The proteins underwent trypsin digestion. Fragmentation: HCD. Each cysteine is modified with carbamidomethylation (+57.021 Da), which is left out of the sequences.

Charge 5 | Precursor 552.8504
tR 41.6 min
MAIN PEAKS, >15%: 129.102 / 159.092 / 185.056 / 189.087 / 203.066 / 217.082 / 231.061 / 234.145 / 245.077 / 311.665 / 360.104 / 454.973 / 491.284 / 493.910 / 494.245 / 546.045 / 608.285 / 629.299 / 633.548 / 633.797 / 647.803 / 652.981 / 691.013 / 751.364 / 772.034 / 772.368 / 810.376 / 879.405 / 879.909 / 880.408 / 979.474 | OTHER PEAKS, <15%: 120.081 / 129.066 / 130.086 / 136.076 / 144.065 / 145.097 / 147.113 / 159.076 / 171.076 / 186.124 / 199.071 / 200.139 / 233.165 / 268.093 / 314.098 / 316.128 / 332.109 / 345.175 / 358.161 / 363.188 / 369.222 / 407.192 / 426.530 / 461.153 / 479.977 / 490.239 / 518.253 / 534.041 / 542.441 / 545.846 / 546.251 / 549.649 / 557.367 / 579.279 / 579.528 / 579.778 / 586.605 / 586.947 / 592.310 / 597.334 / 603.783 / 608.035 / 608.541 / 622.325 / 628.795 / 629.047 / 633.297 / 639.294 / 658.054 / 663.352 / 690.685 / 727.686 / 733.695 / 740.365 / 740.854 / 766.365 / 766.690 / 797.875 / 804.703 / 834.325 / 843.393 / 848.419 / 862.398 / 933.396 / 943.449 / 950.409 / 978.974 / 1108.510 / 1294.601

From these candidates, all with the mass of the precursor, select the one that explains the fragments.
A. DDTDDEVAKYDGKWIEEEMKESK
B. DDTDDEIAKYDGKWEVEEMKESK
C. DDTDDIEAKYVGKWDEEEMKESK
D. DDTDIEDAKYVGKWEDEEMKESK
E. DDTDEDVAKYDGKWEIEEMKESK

B, namely DDTDDEIAKYDGKWEVEEMKESK. Per candidate, the matched b and y ions number 14 for A, 28 for B, 21 for C, 20 for D and 13 for E.

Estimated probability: 0.99
Assignments:
129.102  y1-H2O+
130.086  y1-NH3+
136.076  Y immonium
147.113  y1+
159.092  W immonium
186.124  int. GK
189.087  int. DT-CO
199.071  int. DT-H2O
200.139  int. AK
203.066  a2+
217.082  int. DT
231.061  b2+
234.145  y2+
245.077  int. DE
311.665  y5++
314.098  b3-H2O+
316.128  int. WE
332.109  b3+
345.175  y3-H2O+
358.161  int. DEI
360.104  int. DDE
363.188  y3+
407.192  int. KYD
461.153  int. TDDE
490.239  y8++
491.284  y4+
493.910  y12+++
494.245  y12+++ 13C
546.251  y9-NH3++
586.605  y14+++
622.325  y5+
629.299  y15+++
639.294  y10-NH3++
647.803  y10++
652.981  y16+++
690.685  y17+++
733.695  y18+++
740.365  y12++
751.364  y6+
772.034  y19+++
772.368  y19+++ 13C
797.875  y13++
810.376  y20+++
862.398  y7-H2O+
879.405  y14++
879.909  y14++ 13C
880.408  y7+
943.449  y15++
978.974  y16++
979.474  y8+
1108.510  y9+
1294.601  y10+